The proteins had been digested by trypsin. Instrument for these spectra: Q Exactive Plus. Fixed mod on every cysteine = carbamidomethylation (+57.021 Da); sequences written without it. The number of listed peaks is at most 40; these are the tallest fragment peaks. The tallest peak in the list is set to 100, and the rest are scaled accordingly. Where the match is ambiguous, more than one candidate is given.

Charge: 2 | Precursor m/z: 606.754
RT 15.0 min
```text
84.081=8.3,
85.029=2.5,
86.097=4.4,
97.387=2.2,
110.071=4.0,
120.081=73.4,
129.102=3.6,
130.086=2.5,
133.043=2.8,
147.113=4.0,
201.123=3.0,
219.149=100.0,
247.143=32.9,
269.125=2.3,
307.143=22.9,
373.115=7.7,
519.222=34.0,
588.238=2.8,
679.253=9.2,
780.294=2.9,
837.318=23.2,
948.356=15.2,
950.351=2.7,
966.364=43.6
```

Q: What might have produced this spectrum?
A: FVEGTCPDCK [99%]

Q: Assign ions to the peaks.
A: 84.081 -> imm. K-17, 120.081 -> imm. F, 129.102 -> y1-18, 130.086 -> y1-17, 133.043 -> imm. C(cam), 147.113 -> y1, 219.149 -> a2, 247.143 -> b2, 307.143 -> y2, 373.115 -> int. CPD, 519.222 -> y4, 679.253 -> y5, 780.294 -> y6, 837.318 -> y7, 948.356 -> y8-18, 966.364 -> y8